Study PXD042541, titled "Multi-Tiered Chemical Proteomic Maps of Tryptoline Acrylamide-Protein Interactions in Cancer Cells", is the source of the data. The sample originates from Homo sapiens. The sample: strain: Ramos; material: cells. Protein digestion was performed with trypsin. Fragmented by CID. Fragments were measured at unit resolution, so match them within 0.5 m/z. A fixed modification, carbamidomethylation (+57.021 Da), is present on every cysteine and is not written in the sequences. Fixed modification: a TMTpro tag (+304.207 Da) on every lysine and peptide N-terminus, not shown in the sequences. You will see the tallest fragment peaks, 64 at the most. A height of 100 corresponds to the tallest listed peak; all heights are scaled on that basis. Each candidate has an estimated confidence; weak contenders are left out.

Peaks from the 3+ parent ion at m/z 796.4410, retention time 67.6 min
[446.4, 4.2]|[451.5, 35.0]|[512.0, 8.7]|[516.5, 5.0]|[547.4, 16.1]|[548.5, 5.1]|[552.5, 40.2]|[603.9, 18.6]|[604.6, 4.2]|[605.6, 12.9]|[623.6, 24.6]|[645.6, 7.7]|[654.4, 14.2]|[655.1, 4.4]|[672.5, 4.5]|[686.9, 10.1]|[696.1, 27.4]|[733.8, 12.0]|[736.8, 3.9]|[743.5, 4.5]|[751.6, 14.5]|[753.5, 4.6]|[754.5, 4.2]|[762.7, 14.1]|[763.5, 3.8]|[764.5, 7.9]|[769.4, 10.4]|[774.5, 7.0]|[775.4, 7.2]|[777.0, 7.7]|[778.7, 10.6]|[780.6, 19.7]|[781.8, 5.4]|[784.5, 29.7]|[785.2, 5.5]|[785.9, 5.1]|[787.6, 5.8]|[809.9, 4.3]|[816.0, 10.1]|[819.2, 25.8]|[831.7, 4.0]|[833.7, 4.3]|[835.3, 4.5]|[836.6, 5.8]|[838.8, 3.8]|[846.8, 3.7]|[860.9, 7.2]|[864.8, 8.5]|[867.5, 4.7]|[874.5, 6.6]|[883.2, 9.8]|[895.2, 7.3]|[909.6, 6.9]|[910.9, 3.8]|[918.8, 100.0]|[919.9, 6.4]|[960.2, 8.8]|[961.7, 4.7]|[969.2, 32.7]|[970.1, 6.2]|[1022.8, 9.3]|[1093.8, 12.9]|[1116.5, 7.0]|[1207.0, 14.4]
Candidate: AGNQSM[Oxidation]IALTTDLQATK, 0.99
Precursor error: -0.5 ppm
Explained intensity: 61%
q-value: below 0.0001
Observed mass: 2386.301 Da
Order not fixed by the main ion series: A1-M6, T11-D12
Assignments:
y1: 451.5
b7^2: 512.0
b3 or b8^2: 547.4
y2: 552.5
b9^2: 603.9
y3-H2O: 605.6
y3: 623.6
b10^2: 654.4
b11-H2O^2: 696.1
y4: 751.6
b5 or b12^2: 762.7
b13^2: 819.2
y5: 864.8
b14^2: 883.2
b6: 909.6
b15^2: 918.8
b16-H2O^2: 960.2
y6-H2O: 961.7
b16^2: 969.2
b7: 1022.8
b8: 1093.8
b9: 1207.0